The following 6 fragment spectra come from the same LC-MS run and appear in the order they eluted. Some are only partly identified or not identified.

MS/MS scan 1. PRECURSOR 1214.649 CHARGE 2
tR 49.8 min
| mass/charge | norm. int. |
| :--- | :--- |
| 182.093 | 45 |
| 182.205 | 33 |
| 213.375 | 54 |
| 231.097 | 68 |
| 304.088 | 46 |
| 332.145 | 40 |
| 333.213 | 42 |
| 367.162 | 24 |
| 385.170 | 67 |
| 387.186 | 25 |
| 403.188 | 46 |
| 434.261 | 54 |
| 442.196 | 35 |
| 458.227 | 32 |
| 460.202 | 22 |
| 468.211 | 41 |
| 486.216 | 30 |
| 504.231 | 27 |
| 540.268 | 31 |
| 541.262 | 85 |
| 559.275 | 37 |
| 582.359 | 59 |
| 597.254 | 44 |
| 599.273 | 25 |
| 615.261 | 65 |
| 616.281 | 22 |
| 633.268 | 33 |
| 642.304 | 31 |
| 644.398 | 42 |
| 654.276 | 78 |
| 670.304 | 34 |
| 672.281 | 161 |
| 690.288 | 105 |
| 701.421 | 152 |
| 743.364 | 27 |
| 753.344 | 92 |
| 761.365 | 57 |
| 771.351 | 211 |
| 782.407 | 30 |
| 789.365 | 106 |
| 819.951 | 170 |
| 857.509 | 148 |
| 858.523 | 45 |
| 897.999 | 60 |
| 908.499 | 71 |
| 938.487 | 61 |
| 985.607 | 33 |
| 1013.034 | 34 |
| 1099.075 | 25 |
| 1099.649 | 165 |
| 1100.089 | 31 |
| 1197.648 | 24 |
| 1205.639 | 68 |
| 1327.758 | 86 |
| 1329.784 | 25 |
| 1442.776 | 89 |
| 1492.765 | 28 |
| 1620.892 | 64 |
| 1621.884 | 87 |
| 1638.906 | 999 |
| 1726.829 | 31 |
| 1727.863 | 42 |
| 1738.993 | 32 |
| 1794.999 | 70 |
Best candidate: TETATEGVPVDLDNKGVGPITSVK picked at isotope +1
Assignment confidence: 90%
Bonds covered: 16 of 23 | Stretches of unproven order: T1-E2, P9-V10, L12-D13, G16-V17, P19-I20, S22-K24
Annotated peaks: 333.21 is y3+ +SVK, 434.26 is y4+ +T, 644.40 is y6+ +PI, 701.42 is y7+ +G, 857.51 is y9+ +GV, 985.61 is y10+ +K, 1099.65 is y11+ +N, 1327.76 is y13+ +LD, 1442.78 is y14+ +D, 1638.91 is y16+ +PV, 819.95 is y16++, 1795.00 is y18+ +GV, 898.00 is y18++, 1013.03 is y20++ +TE, 1099.08 is y22++ +TA, 231.10 is b2+ +TE, 332.15 is b3+ +T, 403.19 is b4+ +A, 504.23 is b5+ +T, 633.27 is b6+ +E, 690.29 is b7+ +G, 789.37 is b8+ +V, 1726.83 is b17+, 1197.65 is y12-NH3+, 1620.89 is y16-H2O+, 1621.88 is y16-NH3+, 385.17 is b4-H2O+, 486.22 is b5-H2O+, 615.26 is b6-H2O+, 672.28 is b7-H2O+, 771.35 is b8-H2O+, 761.37 is a8+, 1205.64 is precursor-NH3++, 387.19 is int(TEGV), 540.27 is int(PVDLD)

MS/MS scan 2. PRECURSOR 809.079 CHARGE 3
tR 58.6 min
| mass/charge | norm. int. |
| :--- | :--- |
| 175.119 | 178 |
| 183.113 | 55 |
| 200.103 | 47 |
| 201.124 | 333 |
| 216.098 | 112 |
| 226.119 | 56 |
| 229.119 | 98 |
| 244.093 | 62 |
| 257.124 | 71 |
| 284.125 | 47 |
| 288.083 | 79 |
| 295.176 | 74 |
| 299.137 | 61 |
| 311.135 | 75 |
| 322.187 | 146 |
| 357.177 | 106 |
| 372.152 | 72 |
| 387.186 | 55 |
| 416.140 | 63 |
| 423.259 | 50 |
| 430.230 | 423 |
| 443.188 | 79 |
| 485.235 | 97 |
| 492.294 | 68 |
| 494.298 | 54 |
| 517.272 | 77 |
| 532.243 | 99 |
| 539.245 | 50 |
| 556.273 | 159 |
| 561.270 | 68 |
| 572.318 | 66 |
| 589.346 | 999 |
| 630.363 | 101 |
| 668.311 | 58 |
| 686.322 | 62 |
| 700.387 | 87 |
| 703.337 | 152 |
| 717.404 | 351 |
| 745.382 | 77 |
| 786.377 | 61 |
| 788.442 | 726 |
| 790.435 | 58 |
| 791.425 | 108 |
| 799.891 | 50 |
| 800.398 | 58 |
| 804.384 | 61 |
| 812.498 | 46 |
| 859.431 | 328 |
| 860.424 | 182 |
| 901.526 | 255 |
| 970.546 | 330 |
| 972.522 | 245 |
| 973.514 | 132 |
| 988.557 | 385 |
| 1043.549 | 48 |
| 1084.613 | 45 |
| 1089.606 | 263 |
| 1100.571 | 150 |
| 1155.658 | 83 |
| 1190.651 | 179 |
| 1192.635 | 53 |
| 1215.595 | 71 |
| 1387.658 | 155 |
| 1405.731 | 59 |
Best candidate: LDQQAFTSQSQTTSLAQPGIFR picked at isotope +1
Assignment confidence: 99%
Bonds covered: 16 of 21 | Stretches of unproven order: L1-D2, S8-Q11, G19-I20
Annotated peaks: 175.12 is y1+ +R, 322.19 is y2+ +F, 492.29 is y4+ +GI, 589.35 is y5+ +P, 295.18 is y5++, 717.40 is y6+ +Q, 788.44 is y7+ +A, 901.53 is y8+ +L, 988.56 is y9+ +S, 1089.61 is y10+ +T, 1190.65 is y11+ +T, 229.12 is b2+ +LD, 357.18 is b3+ +Q, 485.24 is b4+ +Q, 556.27 is b5+ +A, 703.34 is b6+ +F, 804.38 is b7+ +T, 572.32 is y5-NH3+, 970.55 is y9-H2O+, 539.25 is b5-NH3+, 786.38 is b7-H2O+, 201.12 is a2+, 200.10 is int(QA), 216.10 is int(SQ), 226.12 is int(QP), 244.09 is int(DQ), 257.12 is int(QQ), 372.15 is int(DQQ), 443.19 is int(DQQA)

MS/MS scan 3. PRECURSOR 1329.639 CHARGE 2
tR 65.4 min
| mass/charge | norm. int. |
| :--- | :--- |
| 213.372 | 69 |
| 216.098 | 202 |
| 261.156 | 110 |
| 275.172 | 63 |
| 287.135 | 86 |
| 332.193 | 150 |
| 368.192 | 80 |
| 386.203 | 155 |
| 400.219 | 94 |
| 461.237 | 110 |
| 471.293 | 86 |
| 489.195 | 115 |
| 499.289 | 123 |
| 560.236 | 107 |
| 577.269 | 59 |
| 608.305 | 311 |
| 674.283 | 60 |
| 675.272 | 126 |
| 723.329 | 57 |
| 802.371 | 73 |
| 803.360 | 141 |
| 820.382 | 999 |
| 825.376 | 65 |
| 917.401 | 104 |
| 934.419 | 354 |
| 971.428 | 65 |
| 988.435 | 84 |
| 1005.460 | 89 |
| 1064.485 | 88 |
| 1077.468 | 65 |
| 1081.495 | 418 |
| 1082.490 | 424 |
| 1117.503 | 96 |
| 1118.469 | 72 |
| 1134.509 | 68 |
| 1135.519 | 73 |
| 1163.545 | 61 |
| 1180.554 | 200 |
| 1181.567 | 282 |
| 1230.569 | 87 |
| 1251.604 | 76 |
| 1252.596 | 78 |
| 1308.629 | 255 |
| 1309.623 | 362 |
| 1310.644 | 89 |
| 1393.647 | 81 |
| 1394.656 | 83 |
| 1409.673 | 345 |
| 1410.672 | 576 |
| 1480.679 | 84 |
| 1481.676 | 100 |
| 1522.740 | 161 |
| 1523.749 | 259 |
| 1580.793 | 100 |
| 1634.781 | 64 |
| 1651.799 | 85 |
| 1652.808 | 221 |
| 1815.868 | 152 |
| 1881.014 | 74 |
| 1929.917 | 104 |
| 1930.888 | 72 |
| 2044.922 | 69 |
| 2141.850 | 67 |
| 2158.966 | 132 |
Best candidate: VASQINDNYEITGAVFNPDFEANK picked at isotope +2
Assignment confidence: 90%
Not ruled out: VASQINDN[Deamidated]YEITGAVFNPDFEANK picked at isotope +1 (5%)
Deamidation and a 13C precursor both add about 1 Da.
Bonds covered: 16 of 23 | Stretches of unproven order: V1-Q4, N6-Y9, N23-K24
Annotated peaks under the best match: 261.16 is y2+ +NK, 332.19 is y3+ +A, 461.24 is y4+ +E, 608.31 is y5+ +F, 723.33 is y6+ +D, 820.38 is y7+ +P, 934.42 is y8+ +N, 1081.50 is y9+ +F, 1180.55 is y10+ +V, 1251.60 is y11+ +A, 1308.63 is y12+ +G, 1409.67 is y13+ +T, 1522.74 is y14+ +I, 1651.80 is y15+ +E, 386.20 is b4+, 499.29 is b5+ +I, 1005.46 is b9+, 1134.51 is b10+ +E, 802.37 is y7-H2O+, 803.36 is y7-NH3+, 917.40 is y8-NH3+, 1163.55 is y10-NH3+, 1634.78 is y15-NH3+, 368.19 is b4-H2O+, 825.38 is b8-NH3+, 988.44 is b9-NH3+, 1230.57 is b11-NH3+, 471.29 is a5+, 216.10 is int(SQ), 287.14 is int(ASQ), 400.22 is int(ASQI), 489.20 is int(PDFE), 560.24 is int(PDFEA), 674.28 is int(PDFEAN), 1082.49 is y9+ iso1, 1135.52 is b10+ iso1, 1181.57 is y10+ iso1, 1309.62 is y12+ iso1, 1410.67 is y13+ iso1, 1523.75 is y14+ iso1, 1652.81 is y15+ iso1

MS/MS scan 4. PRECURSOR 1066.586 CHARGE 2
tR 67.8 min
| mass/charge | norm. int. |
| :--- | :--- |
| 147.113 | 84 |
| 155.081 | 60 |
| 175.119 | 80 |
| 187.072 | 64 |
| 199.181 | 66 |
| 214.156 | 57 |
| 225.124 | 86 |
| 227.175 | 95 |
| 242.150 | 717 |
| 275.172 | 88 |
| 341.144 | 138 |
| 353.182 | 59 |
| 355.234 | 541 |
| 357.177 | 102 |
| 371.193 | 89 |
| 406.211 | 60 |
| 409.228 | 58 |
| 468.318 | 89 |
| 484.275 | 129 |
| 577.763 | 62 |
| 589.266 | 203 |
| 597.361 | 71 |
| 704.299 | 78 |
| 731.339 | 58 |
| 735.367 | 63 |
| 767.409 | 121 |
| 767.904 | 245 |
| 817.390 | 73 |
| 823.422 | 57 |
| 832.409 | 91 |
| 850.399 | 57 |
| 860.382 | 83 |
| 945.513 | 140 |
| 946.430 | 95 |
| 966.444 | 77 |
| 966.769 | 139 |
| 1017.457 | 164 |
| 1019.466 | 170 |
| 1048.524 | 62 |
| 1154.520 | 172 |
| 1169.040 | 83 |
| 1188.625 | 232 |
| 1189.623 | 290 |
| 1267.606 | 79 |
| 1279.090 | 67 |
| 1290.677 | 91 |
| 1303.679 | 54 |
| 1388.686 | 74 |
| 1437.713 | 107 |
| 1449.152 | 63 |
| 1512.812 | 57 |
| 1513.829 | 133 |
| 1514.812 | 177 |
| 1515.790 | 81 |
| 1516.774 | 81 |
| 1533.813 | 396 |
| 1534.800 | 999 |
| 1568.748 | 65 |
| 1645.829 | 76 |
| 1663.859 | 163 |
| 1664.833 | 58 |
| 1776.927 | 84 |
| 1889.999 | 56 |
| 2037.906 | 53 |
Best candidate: LQLLEPFTPIKDESLMGAK picked at isotope +2
Assignment confidence: 99%
Bonds covered: 10 of 18 | Stretches of unproven order: L1-Q2, P6-T8, P9-K11, E13-L15, G17-A18
Annotated peaks: 147.11 is y1+ +K, 275.17 is y3+ +GA, 406.21 is y4+ +M, 735.37 is y7+ +ESL, 850.40 is y8+ +D, 1188.63 is y11+ +PIK, 1533.81 is y14+ +PFT, 767.41 is y14++, 242.15 is b2+ +LQ, 355.23 is b3+ +L, 468.32 is b4+ +L, 597.36 is b5+ +E, 1515.79 is y14-H2O+, 1516.77 is y14-NH3+, 1645.83 is y15-NH3+, 823.42 is y15-NH3++, 225.12 is b2-NH3+, 214.16 is a2+, 484.28 is int(QLLE), 767.90 is y14++ iso1, 1189.62 is y11+ iso1

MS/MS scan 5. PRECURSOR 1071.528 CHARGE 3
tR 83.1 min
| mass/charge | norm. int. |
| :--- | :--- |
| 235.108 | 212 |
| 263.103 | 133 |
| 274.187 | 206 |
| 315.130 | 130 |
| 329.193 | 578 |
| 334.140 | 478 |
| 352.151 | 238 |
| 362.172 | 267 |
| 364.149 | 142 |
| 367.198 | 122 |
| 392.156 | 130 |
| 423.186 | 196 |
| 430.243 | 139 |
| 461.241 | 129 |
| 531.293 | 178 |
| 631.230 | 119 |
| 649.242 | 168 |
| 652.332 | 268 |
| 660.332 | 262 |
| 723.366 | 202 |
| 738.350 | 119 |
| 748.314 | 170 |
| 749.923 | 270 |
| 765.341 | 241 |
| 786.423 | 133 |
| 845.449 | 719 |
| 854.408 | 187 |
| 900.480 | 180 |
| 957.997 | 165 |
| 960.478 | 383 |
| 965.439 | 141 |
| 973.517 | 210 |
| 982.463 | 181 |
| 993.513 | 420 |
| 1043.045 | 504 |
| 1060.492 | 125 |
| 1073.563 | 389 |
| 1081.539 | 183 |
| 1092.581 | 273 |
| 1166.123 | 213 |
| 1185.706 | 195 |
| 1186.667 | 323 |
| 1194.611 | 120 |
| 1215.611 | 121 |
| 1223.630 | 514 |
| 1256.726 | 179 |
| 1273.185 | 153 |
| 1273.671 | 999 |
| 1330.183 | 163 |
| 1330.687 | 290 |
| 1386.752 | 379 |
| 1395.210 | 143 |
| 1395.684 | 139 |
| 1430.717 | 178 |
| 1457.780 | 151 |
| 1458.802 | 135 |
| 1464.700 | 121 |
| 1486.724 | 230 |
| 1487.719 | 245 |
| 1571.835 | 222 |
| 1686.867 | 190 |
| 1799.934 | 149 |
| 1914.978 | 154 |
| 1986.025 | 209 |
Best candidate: STYAENVDFVVADLDNAISLLDGKETTPGR picked at isotope +2
Assignment confidence: 95%
Bonds covered: 22 of 29 | Stretches of unproven order: S1-Y3, N6-V7, S19-L20, G23-K24, P28-R30
Annotated peaks: 329.19 is y3+ +PGR, 430.24 is y4+ +T, 531.29 is y5+ +T, 660.33 is y6+ +E, 845.45 is y8+ +GK, 960.48 is y9+ +D, 1073.56 is y10+ +L, 1273.67 is y12+ +SL, 1386.75 is y13+ +I, 1457.78 is y14+ +A, 1571.84 is y15+ +N, 786.42 is y15++, 1686.87 is y16+ +D, 1799.93 is y17+ +L, 900.48 is y17++, 1914.98 is y18+ +D, 958.00 is y18++, 1986.03 is y19+ +A, 993.51 is y19++, 1043.05 is y20++ +V, 1092.58 is y21++ +V, 1166.12 is y22++ +F, 1223.63 is y23++ +D, 1330.18 is y25++ +NV, 352.15 is b3+ +STY, 423.19 is b4+ +A, 765.34 is b7+ +ENV, 334.14 is b3-H2O+, 649.24 is b6-NH3+, 748.31 is b7-NH3+, 235.11 is int(YA), 263.10 is int(DF), 315.13 is int(AEN), 362.17 is int(VDF), 364.15 is int(YAE), 461.24 is int(VDFV), 1330.69 is y25++ iso1

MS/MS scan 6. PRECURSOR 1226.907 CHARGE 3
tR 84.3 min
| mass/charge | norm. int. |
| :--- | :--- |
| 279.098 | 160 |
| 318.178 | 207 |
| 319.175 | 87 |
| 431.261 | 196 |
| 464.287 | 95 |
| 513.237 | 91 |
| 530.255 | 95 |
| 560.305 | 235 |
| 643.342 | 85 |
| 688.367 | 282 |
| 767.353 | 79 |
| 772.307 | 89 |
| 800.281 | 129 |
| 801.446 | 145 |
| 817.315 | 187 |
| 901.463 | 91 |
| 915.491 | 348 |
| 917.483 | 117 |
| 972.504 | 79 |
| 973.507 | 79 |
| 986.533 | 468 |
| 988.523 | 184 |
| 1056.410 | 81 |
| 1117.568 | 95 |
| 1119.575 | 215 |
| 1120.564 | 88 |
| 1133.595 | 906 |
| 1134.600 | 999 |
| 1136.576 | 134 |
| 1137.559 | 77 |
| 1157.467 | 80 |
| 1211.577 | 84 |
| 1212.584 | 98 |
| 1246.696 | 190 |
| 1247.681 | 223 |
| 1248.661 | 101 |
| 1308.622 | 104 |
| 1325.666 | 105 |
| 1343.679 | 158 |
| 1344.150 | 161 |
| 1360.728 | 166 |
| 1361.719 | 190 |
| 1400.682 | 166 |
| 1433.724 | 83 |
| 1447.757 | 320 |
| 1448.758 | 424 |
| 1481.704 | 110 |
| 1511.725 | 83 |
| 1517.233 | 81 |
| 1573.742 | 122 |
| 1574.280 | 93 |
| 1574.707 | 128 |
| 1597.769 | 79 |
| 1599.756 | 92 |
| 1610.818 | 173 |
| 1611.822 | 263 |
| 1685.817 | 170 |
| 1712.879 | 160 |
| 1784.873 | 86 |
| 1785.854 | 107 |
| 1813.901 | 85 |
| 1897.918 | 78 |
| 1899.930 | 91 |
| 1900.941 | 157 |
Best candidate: DYFNNYQGATM[Oxidation]NGIWSTTYSNIFANLQEIER picked at isotope +2
Assignment confidence: 35%
Not ruled out: DYFNNYQGATM[Oxidation]N[Deamidated]GIWSTTYSNIFANLQEIER picked at isotope +1 (20%)
Deamidation and a 13C precursor both add about 1 Da.
Annotated peaks under the best match: 901.46 is y7+, 972.50 is y8+ +A, 1119.58 is y9+ +F, 1433.72 is y12+ +SNI, 279.10 is b2+ +DY, 817.32 is b6+, 800.28 is b6-NH3+, 1056.41 is b9-NH3+, 1157.47 is b10-NH3+, 973.51 is y8+ iso1

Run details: Sample organism: Maribacter sp. MAR_2009_72. The sample: strain: MAR_2009_72 (DSM 29384); material: cells; medium: HaHa_100V with 0.3 g/L casamino acids; treatment: galactose; dose: 2 g/L; time: harvest at OD600 0.25. The digestion used trypsin. MS/MS on Q Exactive HF, fragmentation by HCD.